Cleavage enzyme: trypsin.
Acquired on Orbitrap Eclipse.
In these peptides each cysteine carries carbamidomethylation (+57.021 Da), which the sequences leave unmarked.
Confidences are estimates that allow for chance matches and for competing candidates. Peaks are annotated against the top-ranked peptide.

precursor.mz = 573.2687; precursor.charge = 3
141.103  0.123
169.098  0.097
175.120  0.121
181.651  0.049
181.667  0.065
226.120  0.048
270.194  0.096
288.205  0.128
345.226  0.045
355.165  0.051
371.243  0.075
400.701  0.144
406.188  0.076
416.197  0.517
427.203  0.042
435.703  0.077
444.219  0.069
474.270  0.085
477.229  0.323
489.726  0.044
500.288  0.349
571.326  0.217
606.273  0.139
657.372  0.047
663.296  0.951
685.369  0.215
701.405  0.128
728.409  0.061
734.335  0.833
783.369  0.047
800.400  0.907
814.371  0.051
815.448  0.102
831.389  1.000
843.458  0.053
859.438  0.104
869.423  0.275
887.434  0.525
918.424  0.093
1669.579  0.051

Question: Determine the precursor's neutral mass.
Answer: 1716.784 Da, obtained as 3 × (m/z − 1.00728).

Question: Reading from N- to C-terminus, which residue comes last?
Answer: Arginine (R)

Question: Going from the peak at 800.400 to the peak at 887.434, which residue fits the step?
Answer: The difference is 87.034, which corresponds to serine (S), residue mass 87.032.

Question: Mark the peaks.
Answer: y1 175.120, y3 406.188, y4 477.229, y5 606.273, y6 663.296, y7 734.335, y8 831.389, y8 2+ 416.197, y9 918.424, b2 270.194, b3 371.243, b4 500.288, b5 571.326, b6 685.369, b7 800.400, b7 2+ 400.701, b8 887.434, b8 2+ 444.219, y8-NH3 814.371, b7-NH3 783.369, b8-H2O 869.423, b8-NH3 2+ 435.703, a6 657.372, a8 859.438, int. PA-CO 141.103, int. PA 169.098, int. PAG 226.120, int. PAGE 355.165

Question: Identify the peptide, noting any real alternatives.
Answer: RLTEANDSPAGEACAR
Certainty: secure, 99%